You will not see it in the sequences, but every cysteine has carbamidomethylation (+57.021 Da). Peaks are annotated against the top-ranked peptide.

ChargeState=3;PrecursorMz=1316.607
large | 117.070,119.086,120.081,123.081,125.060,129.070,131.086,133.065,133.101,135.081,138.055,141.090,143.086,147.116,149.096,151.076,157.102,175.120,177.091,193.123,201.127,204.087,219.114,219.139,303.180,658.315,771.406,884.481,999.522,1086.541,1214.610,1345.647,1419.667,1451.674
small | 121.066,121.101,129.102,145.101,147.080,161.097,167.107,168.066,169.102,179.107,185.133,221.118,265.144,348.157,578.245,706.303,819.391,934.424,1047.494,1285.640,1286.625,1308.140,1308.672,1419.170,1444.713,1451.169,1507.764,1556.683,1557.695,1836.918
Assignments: y(1) = 175.120, y(2) = 303.180, y(5) = 658.315, y(6) = 771.406, y(7) = 884.481, y(8) = 999.522, y(9) = 1086.541, y(10) = 1214.610, y(11) = 1345.647, y(12) = 1444.713, y(27)++ = 1451.169, b(2) = 219.114, b(3) = 348.157, b(5) = 578.245, b(6) = 706.303, b(7) = 819.391, b(8) = 934.424, b(9) = 1047.494, y(27)-CH4SO++ = 1419.170, y(29)-NH3++ = 1556.683, Imm-F = 120.081, y(27)-CH4SO++ M+1 = 1419.667
Ranking:
#1 AFEETQIDIPGGGSHGGSTM[+15.9949]SLWEVMQSDLIPEEQR	90%
Modifications: oxidation on M20
Backbone bonds with an ion: 17 of 35
Taxon: Homo sapiens
Observed mass: 3946.799 Da

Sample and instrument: Sampled organism(s): Homo sapiens. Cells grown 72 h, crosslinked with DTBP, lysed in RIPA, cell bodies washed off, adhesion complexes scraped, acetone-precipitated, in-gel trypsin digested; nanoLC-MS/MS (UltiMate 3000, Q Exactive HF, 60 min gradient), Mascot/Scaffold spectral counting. Experimental condition: material: integrin adhesion complexes from keratinocytes; time: 72 h culture; extract: DTBP-crosslinked integrin adhesion complex isolation, in-gel trypsin digestion. Protein digestion was performed with trypsin. The measurements were made on Q Exactive HF.